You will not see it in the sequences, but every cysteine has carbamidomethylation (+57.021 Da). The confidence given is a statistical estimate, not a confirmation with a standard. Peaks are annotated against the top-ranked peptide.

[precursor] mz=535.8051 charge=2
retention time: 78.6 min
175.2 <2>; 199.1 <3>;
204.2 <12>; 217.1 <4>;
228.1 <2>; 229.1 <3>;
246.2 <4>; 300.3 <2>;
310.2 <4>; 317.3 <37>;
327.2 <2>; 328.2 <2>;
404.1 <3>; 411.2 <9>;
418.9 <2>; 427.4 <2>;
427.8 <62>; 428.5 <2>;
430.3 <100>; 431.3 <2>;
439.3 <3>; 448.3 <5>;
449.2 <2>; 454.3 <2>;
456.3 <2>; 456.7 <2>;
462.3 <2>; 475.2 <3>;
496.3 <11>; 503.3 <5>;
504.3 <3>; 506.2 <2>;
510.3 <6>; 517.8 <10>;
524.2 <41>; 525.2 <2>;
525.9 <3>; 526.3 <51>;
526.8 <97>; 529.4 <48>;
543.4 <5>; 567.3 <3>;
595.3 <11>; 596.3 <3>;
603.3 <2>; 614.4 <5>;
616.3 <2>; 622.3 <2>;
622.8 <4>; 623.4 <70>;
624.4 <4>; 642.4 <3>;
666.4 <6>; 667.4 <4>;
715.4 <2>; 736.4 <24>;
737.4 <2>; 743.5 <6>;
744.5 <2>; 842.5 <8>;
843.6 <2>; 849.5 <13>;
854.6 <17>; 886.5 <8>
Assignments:
430.3  y4+
526.8  parent-H2O++
623.4  b6-H2O+
427.8  y8++
529.4  y5+
524.2  b5-H2O+
317.3  y3+
736.4  b7-H2O+
854.6  y8+
849.5  b8-H2O+
204.2  y2+
411.2  b4-H2O+
624.4  b6-H2O+ isotope
217.1  b2+
199.1  b2-H2O+
642.4  y6+
431.3  y4+ isotope
737.4  b7-H2O+ isotope
300.3  y3-NH3+
Possible identities:
1. ESPDLVILGK, 99%
Monoisotopic mass: 1069.6019 Da | Mass error: -5.9 ppm | Explained intensity: 72% | Cleavages seen: 6 of 9 | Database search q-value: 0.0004 | Taxon: Prymnesium parvum | Measured neutral mass: 1069.596 Da | Order not shown by the fragments: E1-S2, P3-D4, G9-K10

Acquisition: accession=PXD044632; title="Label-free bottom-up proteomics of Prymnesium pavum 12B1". The sample was taken from Prymnesium parvum. Sample conditions: strain: 12B1; material: lyophilized cell pellet; extract: tryptic peptides (urea/SDS lysate). Protein digestion was performed with trypsin. Fragmentation by CID; spectra measured on Orbitrap Fusion. Expect fragment mass errors of up to 0.5 m/z.